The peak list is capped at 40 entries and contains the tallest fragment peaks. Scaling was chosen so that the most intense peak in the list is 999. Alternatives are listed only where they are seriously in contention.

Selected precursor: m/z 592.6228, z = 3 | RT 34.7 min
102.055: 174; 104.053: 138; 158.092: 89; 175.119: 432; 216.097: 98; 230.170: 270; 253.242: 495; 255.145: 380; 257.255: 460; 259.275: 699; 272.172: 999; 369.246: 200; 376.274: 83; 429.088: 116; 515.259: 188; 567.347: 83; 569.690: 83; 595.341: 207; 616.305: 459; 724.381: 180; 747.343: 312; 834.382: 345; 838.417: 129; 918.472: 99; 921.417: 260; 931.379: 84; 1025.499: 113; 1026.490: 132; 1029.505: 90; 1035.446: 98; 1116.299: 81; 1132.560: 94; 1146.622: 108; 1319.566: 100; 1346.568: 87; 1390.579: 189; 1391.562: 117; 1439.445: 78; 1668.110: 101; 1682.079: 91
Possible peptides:
#1 (tmt)-RPEENSSMTNEPR - 99%
Precursor error: -0.3 ppm | Explained intensity: 59% | Protein: Plasminogen activator inhibitor 1 RNA-binding protein (MGAL_10B089879, A0A8B6ER32) | Protein positions: 112-124 | Measured neutral mass: 1774.847 Da
Identified fragments:
102.055: 174 imm. E; 104.053: 138 imm. M; 158.092: 89 y(1)-NH3; 175.119: 432 y(1); 216.097: 98 internal TN; 230.170: 270 intact tag; 253.242: 495 ?; 255.145: 380 y(2)-NH3; 257.255: 460 ?; 259.275: 699 ?; 272.172: 999 y(2); 369.246: 200 ?; 376.274: 83 ?; 429.088: 116 ?; 515.259: 188 y(4); 567.347: 83 ?; 569.690: 83 ?; 595.341: 207 b(3)-NH3; 616.305: 459 y(5); 724.381: 180 b(4)-NH3; 747.343: 312 y(6); 834.382: 345 y(7); 838.417: 129 b(5)-NH3; 918.472: 99 ?; 921.417: 260 y(8); 931.379: 84 ?; 1025.499: 113 ?; 1026.490: 132 ?; 1029.505: 90 b(7); 1035.446: 98 y(9); 1116.299: 81 ?; 1132.560: 94 ?; 1146.622: 108 ?; 1319.566: 100 ?; 1346.568: 87 ?; 1390.579: 189 y(12); 1391.562: 117 ?; 1439.445: 78 ?; 1668.110: 101 ?; 1682.079: 91 ?

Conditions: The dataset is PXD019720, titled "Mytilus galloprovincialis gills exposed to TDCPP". Source species: Mytilus galloprovincialis. Sample details: run type: fraction series; material: gills; mixed conditions: control, solvent control (acetone) and TDCPP 10 µg/L at 7 and 28 days; extract: high pH reversed-phase peptide fraction; fraction: fraction 1. The peptides result from digestion with trypsin. Instrument | LTQ Orbitrap Elite.